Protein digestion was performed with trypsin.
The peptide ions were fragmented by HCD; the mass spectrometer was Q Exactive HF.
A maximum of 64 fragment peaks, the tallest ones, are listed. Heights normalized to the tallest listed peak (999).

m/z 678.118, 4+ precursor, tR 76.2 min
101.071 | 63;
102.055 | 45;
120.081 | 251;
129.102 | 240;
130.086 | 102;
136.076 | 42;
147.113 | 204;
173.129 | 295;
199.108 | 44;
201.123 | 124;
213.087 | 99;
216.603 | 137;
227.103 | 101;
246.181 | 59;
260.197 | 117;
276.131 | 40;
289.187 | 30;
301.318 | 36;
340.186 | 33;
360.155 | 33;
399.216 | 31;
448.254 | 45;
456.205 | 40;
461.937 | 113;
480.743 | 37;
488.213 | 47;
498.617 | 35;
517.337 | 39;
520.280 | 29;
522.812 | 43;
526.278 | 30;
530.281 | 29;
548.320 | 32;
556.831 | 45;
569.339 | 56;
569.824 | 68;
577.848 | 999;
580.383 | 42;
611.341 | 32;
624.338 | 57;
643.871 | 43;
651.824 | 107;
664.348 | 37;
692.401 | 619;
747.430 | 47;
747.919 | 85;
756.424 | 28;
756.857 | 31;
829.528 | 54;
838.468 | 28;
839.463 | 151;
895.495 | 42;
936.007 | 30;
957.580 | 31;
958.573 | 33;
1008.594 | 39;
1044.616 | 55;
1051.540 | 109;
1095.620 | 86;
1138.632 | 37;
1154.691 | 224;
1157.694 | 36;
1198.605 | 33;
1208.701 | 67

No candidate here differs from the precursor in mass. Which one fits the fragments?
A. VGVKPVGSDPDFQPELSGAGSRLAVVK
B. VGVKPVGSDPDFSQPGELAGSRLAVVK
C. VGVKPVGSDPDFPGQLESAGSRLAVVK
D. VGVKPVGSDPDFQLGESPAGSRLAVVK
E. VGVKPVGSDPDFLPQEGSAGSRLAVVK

VGVKPVGSDPDFQPELSGAGSRLAVVK, candidate A. Count of matched b and y ions: 19 for A, 12 for B, 12 for C, 14 for D and 14 for E.

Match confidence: 99%
Annotated peaks:
* 147.113 = y1
* 246.181 = y2
* 173.129 = y3(2+)
* 829.528 = y8
* 957.580 = y10
* 1044.616 = y11
* 522.812 = y11(2+)
* 1157.694 = y12
* 643.871 = y13(2+)
* 692.401 = y14(2+)
* 461.937 = y14(3+)
* 756.424 = y15(2+)
* 936.007 = y18(2+)
* 624.338 = y18(3+)
* 580.383 = b6
* 839.463 = b9
* 1051.540 = b11
* 526.278 = b11(2+)
* 1198.605 = b12
* 130.086 = y1-17
* 747.430 = y15-18(2+)
* 747.919 = y15-17(2+)
* 129.102 = a2
* 199.108 = internal PE-28
* 201.123 = internal LS
* 213.087 = internal DP
* 227.103 = internal PE
* 340.186 = internal PEL
* 360.155 = internal PDF
* 488.213 = internal PDFQ
* 101.071 = imm(Q)
* 102.055 = imm(E)
* 120.081 = imm(F)